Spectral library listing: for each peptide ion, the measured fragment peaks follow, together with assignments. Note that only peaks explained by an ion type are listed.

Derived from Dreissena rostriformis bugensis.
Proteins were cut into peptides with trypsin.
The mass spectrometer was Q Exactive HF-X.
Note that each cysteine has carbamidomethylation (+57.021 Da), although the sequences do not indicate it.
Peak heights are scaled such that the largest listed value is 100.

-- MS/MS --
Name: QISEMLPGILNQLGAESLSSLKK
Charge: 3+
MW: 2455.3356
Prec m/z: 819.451
# 质荷比	相对强度 %	归属
101.071	16	a(1)
104.053	18	imm. M
129.066	16	GA internal
129.102	33	y(1)-H2O
130.086	11	y(1)-NH3
147.113	15	y(1)
199.072	15	SE-H2O internal
199.180	10	IL-CO internal
201.123	14	IS internal
214.155	82	a(2)
217.082	43	SE internal
217.135	12	ML-CO internal
225.123	11	b(2)-NH3
227.175	16	IL internal
228.133	10	LN internal
242.150	26	b(2)
243.110	16	NQ internal
245.130	12	ML internal
268.165	24	LPG internal
312.153	19	b(3)-NH3
348.122	42	SEM internal
356.193	16	LNQ internal
381.252	18	LPGI internal
440.208	14	b(4)-H2O
441.197	46	b(4)-NH3
458.220	11	b(4)
461.206	18	ISEM internal
562.358	13	y(5)
571.253	16	b(5)-H2O
572.246	16	b(5)-NH3
623.346	19	PGILNQ internal
684.338	31	b(6)-H2O
702.351	11	b(6)
762.470	14	y(7)
838.407	15	b(8)-H2O
869.485	20	y(17)-NH3++
878.003	100	y(17)++
934.546	12	y(18)++
951.485	23	b(9)-H2O
962.551	10	y(9)
1019.575	86	y(10)
1132.666	35	y(11)
1374.752	21	y(13)
1487.838	15	y(14)
Chance of being right: 99%

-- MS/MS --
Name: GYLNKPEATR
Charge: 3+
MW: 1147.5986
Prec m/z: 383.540
# 质荷比	相对强度 %	归属
102.055	9	imm. E
112.087	5	imm. R-NH3
136.076	83	imm. Y
165.102	4	y(3)-H2O++
175.119	26	y(1)
193.097	73	a(2)
200.139	5	LN-CO internal
221.091	6	b(2)
228.134	5	LN internal
243.146	8	NK internal
276.165	6	y(2)
287.153	5	y(5)++
342.687	5	y(6)-NH3++
347.204	8	y(3)
408.221	5	y(7)++
464.765	4	y(8)++
476.248	4	y(4)
556.264	3	y(5)-NH3
573.299	100	y(5)
701.390	11	y(6)
Chance of being right: 99%

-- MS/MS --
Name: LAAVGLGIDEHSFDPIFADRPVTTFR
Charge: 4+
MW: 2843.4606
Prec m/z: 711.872
# 质荷比	相对强度 %	归属
110.072	12	imm. H
120.081	30	imm. F
143.118	37	AV-CO internal
157.134	61	a(2)
169.133	12	PV-CO internal
171.113	19	AV internal
175.120	20	y(1)
185.129	100	b(2)
197.129	11	PV internal
201.124	10	VT internal
211.145	13	PI internal
228.134	33	AVG internal
242.150	14	AAV internal
256.166	70	b(3)
299.171	8	AAVG internal
327.239	14	a(4)
341.218	8	AVGL internal
355.233	7	b(4)
438.758	25	y(7)++
605.327	8	y(10)++
717.354	8	y(18)+++
717.683	14	y(18)+++ M+1
720.406	14	y(6)
767.907	7	y(13)++
774.046	29	y(20)+++
830.750	43	y(22)+++
841.436	18	y(14)++
863.767	12	y(23)+++
876.505	10	y(7)
884.955	53	y(15)++
885.456	64	y(15)++ M+1
887.450	18	y(24)+++
953.482	31	y(16)++
1008.993	8	y(17)-H2O++
1018.009	19	y(17)++
1018.506	28	y(17)++ M+1
1075.525	25	y(18)++
1160.580	18	y(20)++
1245.617	8	y(22)++
Chance of being right: 99%

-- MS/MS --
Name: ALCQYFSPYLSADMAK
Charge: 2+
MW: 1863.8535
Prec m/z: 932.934
# 质荷比	相对强度 %	归属
101.071	13	imm. Q
120.081	37	imm. F
129.102	37	y(1)-H2O
130.087	13	y(1)-NH3
133.043	63	imm. C(cam)
136.075	51	imm. Y
147.112	22	y(1)
157.134	15	a(2)
185.092	12	SP internal
185.128	31	b(2)
201.123	12	y(2)-NH3
218.150	11	y(2)
261.123	13	PY internal
289.096	87	CQ internal
292.128	12	QY internal
345.158	38	b(3)
349.188	17	y(3)
452.158	24	CQY internal
464.215	17	y(4)
473.215	12	b(4)
535.250	21	y(5)
619.254	12	b(5)-NH3
622.284	47	y(6)
647.301	24	PYLSAD internal
735.368	20	y(7)
995.482	100	y(9)
1064.500	13	y(10)-H2O
1082.512	68	y(10)
1229.579	50	y(11)
1392.636	32	y(12)
Chance of being right: 99%